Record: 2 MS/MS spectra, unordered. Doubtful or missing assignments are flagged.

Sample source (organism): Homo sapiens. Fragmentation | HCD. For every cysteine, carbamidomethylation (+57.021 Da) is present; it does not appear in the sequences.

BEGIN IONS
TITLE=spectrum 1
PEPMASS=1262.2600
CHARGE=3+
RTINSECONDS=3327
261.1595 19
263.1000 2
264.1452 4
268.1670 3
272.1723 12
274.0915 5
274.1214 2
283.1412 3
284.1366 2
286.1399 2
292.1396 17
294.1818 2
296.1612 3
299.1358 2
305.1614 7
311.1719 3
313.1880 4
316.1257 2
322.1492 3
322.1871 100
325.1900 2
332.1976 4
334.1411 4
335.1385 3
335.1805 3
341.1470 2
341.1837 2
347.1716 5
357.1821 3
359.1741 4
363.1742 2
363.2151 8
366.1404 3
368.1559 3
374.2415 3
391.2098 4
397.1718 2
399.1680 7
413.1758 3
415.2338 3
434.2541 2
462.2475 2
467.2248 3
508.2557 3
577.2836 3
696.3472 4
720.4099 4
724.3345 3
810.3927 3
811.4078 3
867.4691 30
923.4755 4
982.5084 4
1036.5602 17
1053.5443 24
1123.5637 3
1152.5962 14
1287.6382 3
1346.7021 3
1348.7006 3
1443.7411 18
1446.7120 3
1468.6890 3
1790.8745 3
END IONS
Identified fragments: 322.1871 = y2+, 508.2557 = y4+, 720.4099 = y6+, 867.4691 = y7+, 982.5084 = y8+, 1053.5443 = y9+, 1152.5962 = y10+, 1346.7021 = y12+, 1443.7411 = y13+, 305.1614 = y2-NH3+, 1468.6890 = b15-H2O+, 261.1595 = FL internal, 286.1399 = VAD internal, 334.1411 = ADF internal, 391.2098 = PGHV internal, 462.2475 = PGHVA internal
Rank 1: NASN[+0.9840]SCTVLSLLGAPCAFMGSMAPGHVADFLVADFR
ID confidence: low, 40%
Not ruled out: NASNSCTVLSLLGAPCAFMGSMAPGHVADFLVADFR selected as M+1 [very low, 30%]; N[+0.9840]ASNSCTVLSLLGAPCAFMGSMAPGHVADFLVADFR [very low, 20%]
Protein match: Ketohexokinase (KHK, P50053) | Species: Homo sapiens

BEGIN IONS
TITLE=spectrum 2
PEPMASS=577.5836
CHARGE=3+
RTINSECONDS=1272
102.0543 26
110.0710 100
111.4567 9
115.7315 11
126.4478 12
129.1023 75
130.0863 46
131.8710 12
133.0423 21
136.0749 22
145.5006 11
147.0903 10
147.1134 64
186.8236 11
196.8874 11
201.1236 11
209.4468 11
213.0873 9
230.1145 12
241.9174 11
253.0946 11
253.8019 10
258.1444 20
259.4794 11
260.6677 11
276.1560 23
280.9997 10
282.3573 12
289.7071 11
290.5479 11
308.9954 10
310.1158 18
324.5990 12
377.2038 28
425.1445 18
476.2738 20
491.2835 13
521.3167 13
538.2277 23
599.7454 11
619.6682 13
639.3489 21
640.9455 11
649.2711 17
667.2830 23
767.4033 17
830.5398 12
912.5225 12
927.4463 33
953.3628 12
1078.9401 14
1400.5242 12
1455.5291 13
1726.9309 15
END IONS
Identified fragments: 147.1134 = y1+, 276.1560 = y2+, 377.2038 = y3+, 476.2738 = y4+, 767.4033 = y6+, 310.1158 = b3+, 425.1445 = b4+, 538.2277 = b5+, 129.1023 = y1-H2O+, 130.0863 = y1-NH3+, 258.1444 = y2-H2O+, 102.0543 = imm(E), 110.0710 = imm(H), 133.0423 = imm(C(cam)), 136.0749 = imm(Y)
Rank 1: GDHDLEHCQYVTEK
ID confidence: very high, 99%
Calculated mass: 1729.7366 Da | Protein match: Fructose-bisphosphate aldolase B (ALDOB, P05062) | Species: Homo sapiens